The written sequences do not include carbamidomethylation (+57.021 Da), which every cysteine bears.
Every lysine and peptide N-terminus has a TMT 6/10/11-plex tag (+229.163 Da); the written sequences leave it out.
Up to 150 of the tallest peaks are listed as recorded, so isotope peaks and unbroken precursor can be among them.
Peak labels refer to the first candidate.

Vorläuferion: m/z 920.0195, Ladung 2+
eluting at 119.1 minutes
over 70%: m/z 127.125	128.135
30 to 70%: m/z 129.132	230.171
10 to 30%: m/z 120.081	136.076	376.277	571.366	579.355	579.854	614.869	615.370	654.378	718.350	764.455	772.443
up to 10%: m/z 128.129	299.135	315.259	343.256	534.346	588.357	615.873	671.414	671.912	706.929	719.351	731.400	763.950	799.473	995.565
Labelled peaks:
376.277: y1 +K
534.346: y3 +TG
995.565: y7
343.256: b1 +I
571.366: b3 +ID
731.400: b4 +C
315.259: a1
120.081: immonium F
230.171: intact tag
127.125: reporter
128.129: reporter
128.135: reporter
129.132: reporter
Top hit: IIDCLFNTVTGK
Confidence in the match: 0.99
Close rivals: none in contention
Elemental formula: C77[13C]8H141N17[15N]2O23S; Theoretical neutral mass: 1838.0378 Da; Bonds covered: 6 of 11; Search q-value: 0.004; From protein: UDP-glucose 6-dehydrogenase (ugdh, A8WGP7); Location: 318-329; Organism: Danio rerio; Observed mass: 1838.024 Da

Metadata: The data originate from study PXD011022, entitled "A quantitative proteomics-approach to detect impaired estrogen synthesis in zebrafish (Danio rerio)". The analysed material came from Danio rerio. Experimental condition: material: liver; time: 21 days exposure. Cleavage enzyme: trypsin. Instrument | Q Exactive.